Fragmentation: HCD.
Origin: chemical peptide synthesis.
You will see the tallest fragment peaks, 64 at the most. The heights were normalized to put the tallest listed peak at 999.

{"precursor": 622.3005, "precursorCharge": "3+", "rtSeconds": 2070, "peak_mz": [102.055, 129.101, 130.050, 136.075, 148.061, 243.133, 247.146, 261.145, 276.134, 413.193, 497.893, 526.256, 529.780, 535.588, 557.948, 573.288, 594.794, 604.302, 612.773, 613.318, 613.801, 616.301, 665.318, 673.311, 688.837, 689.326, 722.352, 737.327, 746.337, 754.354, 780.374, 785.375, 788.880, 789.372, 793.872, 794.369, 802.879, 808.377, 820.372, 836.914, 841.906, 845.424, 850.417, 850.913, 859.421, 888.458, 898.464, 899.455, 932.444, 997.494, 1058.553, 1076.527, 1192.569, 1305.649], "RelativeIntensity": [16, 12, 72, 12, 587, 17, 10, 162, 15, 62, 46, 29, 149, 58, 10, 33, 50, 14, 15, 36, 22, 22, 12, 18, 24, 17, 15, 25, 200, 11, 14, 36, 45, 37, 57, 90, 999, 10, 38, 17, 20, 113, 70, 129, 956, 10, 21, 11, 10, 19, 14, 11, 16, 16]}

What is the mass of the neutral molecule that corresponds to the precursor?
With 1.00728 as the proton mass, (m/z − 1.00728) × 3 = 1863.880 Da.

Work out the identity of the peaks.
y1+ = 148.061 | y2+ = 261.145 | b2+ = 276.134 | b3+ = 413.193 | b5+ = 673.311 | b6+ = 820.372 | b8+ = 1076.527 | b12++ = 746.337 | b13++ = 802.879 | b14++ = 859.421 | y1-H2O+ = 130.050 | y2-H2O+ = 243.133 | b12-H2O++ = 737.327 | b13-H2O++ = 793.872 | b13-NH3++ = 794.369 | b14-H2O++ = 850.417 | b14-NH3++ = 850.913 | precursor-H2O+++ = 616.301 | Imm-E = 102.055 | Imm-Y = 136.075

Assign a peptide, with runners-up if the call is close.
#1 FQHPYFKQGQDDLLE - 99%

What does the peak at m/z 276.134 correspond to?
The peak at m/z 276.134 is the ion b2+, which here means the first 2 residues (FQ), charge 1+.